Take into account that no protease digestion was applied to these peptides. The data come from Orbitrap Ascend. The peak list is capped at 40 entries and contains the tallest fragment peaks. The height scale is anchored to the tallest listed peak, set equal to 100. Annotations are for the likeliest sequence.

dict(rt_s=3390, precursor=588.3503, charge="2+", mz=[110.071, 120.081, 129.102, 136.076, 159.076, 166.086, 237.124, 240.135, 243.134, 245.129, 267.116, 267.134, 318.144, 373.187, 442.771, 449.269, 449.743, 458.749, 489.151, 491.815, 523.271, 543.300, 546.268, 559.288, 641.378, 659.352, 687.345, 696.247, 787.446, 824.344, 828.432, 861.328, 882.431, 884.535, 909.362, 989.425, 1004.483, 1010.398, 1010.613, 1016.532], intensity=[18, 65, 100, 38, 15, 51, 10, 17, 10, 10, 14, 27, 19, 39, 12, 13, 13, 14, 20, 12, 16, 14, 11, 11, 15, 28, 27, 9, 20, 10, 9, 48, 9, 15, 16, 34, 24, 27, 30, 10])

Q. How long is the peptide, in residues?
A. 9 residues.

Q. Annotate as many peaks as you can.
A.
H immonium 110.071
F immonium 120.081
Y immonium 136.076
y1 166.086
y7 2+ 442.771
b7 2+ 449.269
b5 641.378
y7 884.535
b8 1010.613

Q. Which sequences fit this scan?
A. KYHIVKQIF
Estimated confidence: 99%

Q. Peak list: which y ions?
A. y1 and y7.

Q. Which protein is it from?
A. Probable E3 ubiquitin-protein ligase HERC3 (HERC3, Q15034), residues 360 to 368.

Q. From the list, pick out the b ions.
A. b5, b7 and b8.